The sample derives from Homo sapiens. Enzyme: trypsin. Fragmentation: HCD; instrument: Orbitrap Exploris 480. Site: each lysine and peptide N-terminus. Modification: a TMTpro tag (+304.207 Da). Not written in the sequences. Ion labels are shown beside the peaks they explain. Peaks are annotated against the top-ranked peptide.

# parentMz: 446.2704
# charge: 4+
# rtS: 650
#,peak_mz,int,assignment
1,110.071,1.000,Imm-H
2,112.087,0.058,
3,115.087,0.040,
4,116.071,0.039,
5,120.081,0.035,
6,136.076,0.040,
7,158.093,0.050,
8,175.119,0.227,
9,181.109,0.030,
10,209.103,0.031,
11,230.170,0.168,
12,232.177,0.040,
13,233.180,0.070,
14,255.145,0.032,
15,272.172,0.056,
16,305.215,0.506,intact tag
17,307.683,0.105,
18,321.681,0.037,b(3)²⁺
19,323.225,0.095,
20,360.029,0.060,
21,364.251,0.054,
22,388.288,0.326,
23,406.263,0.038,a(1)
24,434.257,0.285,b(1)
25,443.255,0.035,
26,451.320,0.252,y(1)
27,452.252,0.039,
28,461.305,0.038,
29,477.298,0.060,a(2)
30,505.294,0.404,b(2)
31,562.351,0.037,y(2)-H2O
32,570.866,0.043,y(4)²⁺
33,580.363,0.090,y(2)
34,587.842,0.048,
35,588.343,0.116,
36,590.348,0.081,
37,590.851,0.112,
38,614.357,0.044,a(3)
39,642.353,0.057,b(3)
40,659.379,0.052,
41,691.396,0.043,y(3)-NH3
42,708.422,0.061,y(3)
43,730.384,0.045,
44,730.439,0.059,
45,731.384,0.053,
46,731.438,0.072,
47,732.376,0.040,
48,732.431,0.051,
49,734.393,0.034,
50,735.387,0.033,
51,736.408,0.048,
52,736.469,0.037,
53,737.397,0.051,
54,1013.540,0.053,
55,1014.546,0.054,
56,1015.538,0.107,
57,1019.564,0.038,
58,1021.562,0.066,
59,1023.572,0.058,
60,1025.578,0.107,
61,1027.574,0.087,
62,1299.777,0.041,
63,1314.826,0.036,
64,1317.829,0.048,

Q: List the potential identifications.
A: EAHKQEK (firm)

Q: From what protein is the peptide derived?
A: Translation machinery-associated protein 16 (TMA16, Q96EY4), residues 30 to 36.

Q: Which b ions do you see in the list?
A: b1, b2 and b3.